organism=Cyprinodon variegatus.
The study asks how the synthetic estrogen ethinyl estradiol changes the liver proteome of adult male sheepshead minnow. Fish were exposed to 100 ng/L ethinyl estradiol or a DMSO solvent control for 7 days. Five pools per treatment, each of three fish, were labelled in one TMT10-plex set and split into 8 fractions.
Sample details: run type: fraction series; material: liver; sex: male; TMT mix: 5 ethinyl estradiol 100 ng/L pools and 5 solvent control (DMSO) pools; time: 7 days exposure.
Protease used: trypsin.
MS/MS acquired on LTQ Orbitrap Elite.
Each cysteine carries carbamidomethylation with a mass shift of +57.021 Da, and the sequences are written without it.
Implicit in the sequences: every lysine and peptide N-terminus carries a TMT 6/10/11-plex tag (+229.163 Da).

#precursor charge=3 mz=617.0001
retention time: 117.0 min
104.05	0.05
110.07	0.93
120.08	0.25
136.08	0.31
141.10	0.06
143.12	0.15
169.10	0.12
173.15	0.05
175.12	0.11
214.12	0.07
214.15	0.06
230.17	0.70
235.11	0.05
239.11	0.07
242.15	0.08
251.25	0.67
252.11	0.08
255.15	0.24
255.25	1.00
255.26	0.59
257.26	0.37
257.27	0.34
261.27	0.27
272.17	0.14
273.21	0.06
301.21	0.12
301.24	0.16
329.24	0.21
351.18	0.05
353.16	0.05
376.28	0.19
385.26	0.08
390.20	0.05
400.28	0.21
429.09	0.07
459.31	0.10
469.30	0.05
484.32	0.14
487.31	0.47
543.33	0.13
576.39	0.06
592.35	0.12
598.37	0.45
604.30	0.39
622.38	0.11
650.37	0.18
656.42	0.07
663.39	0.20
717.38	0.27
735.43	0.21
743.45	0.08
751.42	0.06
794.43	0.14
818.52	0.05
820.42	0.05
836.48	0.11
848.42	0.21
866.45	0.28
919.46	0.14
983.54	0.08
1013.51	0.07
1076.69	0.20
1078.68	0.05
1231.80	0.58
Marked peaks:
  175.12 y1
  272.17 y2
  385.26 y3
  484.32 y4
  598.37 y5
  735.43 y6
  836.48 y7
  983.54 y8
  329.24 b1
  400.28 b2
  487.31 b3
  650.37 b4
  751.42 b5
  866.45 b6
  1013.51 b7
  255.15 y2-NH3
  469.30 b3-H2O
  301.24 a1
  459.31 a3
  622.38 a4
  351.18 internal HNV
  353.16 internal THN
  110.07 imm. H
  120.08 imm. F
  136.08 imm. Y
  230.17 whole tag
Possible peptides:
  VASYTN(+0.98)FTHNVLPR (0.99)
Modifications: deamidation on N6 | Chemical formula: C81[13C]4H130N21[15N]O24 | Monoisotopic mass: 1847.9733 Da | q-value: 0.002